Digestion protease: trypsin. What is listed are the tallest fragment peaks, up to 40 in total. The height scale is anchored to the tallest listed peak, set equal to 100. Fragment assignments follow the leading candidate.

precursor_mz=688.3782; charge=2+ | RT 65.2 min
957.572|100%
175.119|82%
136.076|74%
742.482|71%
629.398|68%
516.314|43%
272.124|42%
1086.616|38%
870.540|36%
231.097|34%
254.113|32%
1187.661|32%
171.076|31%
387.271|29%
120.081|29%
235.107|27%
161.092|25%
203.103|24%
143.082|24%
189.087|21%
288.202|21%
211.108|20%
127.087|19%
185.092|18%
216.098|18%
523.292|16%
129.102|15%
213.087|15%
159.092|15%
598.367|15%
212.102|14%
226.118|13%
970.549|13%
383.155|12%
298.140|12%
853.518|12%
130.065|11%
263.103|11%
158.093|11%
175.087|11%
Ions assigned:
957.572,y8
175.119,y1
742.482,y6
629.398,y5
516.314,y4
272.124,b3-H2O
1086.616,y9
870.540,y7
231.097,int(TE)
1187.661,y10
171.076,b2-H2O
387.271,y3
161.092,a2
203.103,int(TT)
189.087,b2
288.202,y2
185.092,int(TT-H2O)
216.098,int(SQ)
213.087,int(TE-H2O)
853.518,y7-NH3
158.093,y1-NH3
What it could be: {"STTESQLLEVIR": "very high"}
PTMs: none
Chemical formula: C58H102N16O22
Calculated monoisotopic mass: 1374.7355 Da
Mass error: +4.6 ppm
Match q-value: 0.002
Protein match: C-1-tetrahydrofolate synthase, cytoplasmic (PTSG_09498, F2UL65)
Residues: 74-85
Taxon: Salpingoeca rosetta